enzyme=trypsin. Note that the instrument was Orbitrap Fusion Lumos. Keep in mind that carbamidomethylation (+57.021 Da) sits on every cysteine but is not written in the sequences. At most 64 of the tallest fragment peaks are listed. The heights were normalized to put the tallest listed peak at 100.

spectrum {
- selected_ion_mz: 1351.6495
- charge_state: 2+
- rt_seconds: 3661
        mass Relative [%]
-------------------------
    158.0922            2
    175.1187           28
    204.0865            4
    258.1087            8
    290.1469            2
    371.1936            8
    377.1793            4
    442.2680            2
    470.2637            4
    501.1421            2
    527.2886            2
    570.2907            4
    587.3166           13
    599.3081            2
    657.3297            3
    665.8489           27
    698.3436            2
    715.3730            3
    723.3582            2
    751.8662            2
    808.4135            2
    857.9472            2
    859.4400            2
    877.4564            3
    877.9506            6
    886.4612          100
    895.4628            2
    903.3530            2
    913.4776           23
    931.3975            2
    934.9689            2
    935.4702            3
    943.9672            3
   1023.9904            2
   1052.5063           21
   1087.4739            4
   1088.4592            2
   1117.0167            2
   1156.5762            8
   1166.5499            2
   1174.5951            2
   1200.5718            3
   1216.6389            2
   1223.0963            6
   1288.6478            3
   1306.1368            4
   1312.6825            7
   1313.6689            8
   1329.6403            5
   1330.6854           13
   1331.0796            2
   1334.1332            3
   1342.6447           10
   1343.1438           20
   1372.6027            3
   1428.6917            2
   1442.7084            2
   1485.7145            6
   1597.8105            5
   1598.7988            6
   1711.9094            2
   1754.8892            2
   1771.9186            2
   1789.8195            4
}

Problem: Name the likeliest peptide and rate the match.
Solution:
1. GAELVEGCDGVLGDNFRPTQPLSDR, probability 99%

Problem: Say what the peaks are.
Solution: 158.0922 -> y(1)-NH3, 175.1187 -> y(1), 258.1087 -> b(3), 290.1469 -> y(2), 371.1936 -> b(4), 377.1793 -> y(3), 442.2680 -> a(5), 470.2637 -> b(5), 570.2907 -> y(5)-NH3, 587.3166 -> y(5), 599.3081 -> b(6), 698.3436 -> y(6)-NH3, 715.3730 -> y(6), 723.3582 -> y(12)++, 751.8662 -> y(13)++, 808.4135 -> y(14)++, 857.9472 -> y(15)++, 877.4564 -> y(16)-H2O++, 877.9506 -> y(16)-NH3++, 886.4612 -> y(16)++, 895.4628 -> y(8)-H2O, 913.4776 -> y(8), 931.3975 -> b(9), 934.9689 -> y(17)-H2O++, 935.4702 -> y(17)-NH3++, 943.9672 -> y(17)++, 1023.9904 -> y(18)++, 1052.5063 -> y(19)++, 1087.4739 -> b(11), 1117.0167 -> y(20)++, 1166.5499 -> y(21)++, 1200.5718 -> b(12), 1216.6389 -> y(10), 1223.0963 -> y(22)++, 1312.6825 -> y(11)-H2O, 1313.6689 -> y(11)-NH3, 1330.6854 -> y(11), 1342.6447 -> p-H2O++, 1343.1438 -> p-NH3++, 1372.6027 -> b(14), 1428.6917 -> y(12)-NH3, 1485.7145 -> y(13)-NH3, 1597.8105 -> y(14)-H2O, 1598.7988 -> y(14)-NH3, 1754.8892 -> y(16)-NH3, 1771.9186 -> y(16), 1789.8195 -> b(17)